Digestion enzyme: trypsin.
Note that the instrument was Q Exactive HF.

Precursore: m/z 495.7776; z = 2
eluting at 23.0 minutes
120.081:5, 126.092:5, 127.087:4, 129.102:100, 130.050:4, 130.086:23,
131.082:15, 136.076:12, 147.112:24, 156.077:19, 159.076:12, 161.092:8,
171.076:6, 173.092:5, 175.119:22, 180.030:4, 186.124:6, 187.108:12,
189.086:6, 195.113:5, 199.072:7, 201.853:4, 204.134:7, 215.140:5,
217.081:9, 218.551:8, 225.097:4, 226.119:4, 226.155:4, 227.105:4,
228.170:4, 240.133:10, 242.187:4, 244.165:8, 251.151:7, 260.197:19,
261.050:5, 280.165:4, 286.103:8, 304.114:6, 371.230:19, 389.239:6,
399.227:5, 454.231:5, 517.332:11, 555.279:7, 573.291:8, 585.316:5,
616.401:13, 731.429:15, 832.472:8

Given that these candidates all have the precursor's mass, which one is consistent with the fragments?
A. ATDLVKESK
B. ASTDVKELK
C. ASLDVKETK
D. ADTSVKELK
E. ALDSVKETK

Best fit: B
Matched b and y ions: 2 for A, 8 for B, 3 for C, 5 for D and 1 for E.

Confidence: high
Fragment matches: 129.102 y1-H2O, 130.086 y1-NH3, 131.082 a2, 147.112 y1, 159.076 b2, 242.187 y2-H2O, 260.197 y2, 286.103 int. STD-H2O, 304.114 int. STD, 371.230 y3-H2O, 389.239 y3, 517.332 y4, 616.401 y5, 731.429 y6, 832.472 y7